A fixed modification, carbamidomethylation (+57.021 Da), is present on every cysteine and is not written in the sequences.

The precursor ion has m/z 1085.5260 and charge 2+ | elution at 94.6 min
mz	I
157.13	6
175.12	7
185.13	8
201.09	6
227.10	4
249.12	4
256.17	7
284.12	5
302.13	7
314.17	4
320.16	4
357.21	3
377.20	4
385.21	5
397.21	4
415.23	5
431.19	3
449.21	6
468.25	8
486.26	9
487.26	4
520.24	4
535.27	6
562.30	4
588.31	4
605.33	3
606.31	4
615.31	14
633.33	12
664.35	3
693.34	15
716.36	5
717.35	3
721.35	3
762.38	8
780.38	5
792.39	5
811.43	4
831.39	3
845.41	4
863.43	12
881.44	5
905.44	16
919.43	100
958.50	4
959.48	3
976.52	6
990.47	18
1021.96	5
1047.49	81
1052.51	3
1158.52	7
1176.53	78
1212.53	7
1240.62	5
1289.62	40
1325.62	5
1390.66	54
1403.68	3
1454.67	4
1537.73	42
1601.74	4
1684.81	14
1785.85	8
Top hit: ALAETFFTIEGAPESASAAMR [99%]
Modifications: none | Molecular formula: C95H148N24O32S | Calculated mass: 2169.0412 Da | Mass error: -1.7 ppm | Explained intensity: 77% | Protein match: ATP phosphoribosyltransferase regulatory subunit (EHO51_09625, A0A3G8M4S3) | Stretches of unproven order: A1-L2, P13-A16, S17-A18, A19-M20
Annotated peaks:
| m/z | ion |
|---|---|
| 175.12 | y1 |
| 377.20 | y3 |
| 535.27 | y5 |
| 919.43 | y9 |
| 990.47 | y10 |
| 1047.49 | y11 |
| 1176.53 | y12 |
| 1289.62 | y13 |
| 1390.66 | y14 |
| 1537.73 | y15 |
| 1684.81 | y16 |
| 1785.85 | y17 |
| 185.13 | b2 |
| 256.17 | b3 |
| 385.21 | b4 |
| 633.33 | b6 |
| 881.44 | b8 |
| 1158.52 | y12-H2O |
| 468.25 | b5-H2O |
| 615.31 | b6-H2O |
| 762.38 | b7-H2O |
| 863.43 | b8-H2O |
| 976.52 | b9-H2O |
| 157.13 | a2 |
| 357.21 | a4 |
| 605.33 | a6 |
| 201.09 | internal AE |
| 227.10 | internal PE |
| 249.12 | internal TF |
| 314.17 | internal LAE |
| 449.21 | internal AETF |

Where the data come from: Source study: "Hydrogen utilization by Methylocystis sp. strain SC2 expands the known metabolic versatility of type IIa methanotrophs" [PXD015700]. Source species: Methylocystis hydrogenophila. Proteolytic enzyme: trypsin. Data were collected on Q Exactive.